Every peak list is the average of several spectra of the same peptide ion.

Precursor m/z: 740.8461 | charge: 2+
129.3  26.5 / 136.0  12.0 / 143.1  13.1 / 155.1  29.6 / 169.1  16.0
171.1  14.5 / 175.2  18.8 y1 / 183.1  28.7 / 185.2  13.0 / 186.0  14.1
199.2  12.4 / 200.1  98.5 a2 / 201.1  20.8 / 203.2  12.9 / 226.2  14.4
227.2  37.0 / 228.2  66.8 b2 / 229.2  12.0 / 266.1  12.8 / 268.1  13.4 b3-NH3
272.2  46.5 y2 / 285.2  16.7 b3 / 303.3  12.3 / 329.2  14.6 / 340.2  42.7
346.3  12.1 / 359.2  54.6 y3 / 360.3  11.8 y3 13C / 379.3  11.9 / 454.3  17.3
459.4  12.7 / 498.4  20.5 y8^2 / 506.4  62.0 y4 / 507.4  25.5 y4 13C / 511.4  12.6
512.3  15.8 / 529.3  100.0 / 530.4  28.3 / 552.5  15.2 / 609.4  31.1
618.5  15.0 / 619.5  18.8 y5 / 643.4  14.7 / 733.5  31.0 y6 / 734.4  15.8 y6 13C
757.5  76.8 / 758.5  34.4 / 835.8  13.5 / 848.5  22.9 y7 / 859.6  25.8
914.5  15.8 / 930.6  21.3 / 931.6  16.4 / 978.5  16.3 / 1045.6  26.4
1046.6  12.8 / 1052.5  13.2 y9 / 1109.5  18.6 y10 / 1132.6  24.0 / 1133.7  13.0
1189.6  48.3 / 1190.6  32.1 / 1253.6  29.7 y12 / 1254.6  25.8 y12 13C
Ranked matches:
#1 NLGSGGM(ox)DNIFSPR (almost certain)
Modified residues: oxidation on M7; Bonds covered: 12 of 13; Residues the ladder does not order: N1-L2

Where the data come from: The sample was taken from Zea mays. The fragmentation method was HCD. Fragments were measured at unit resolution, so match them within 0.5 m/z.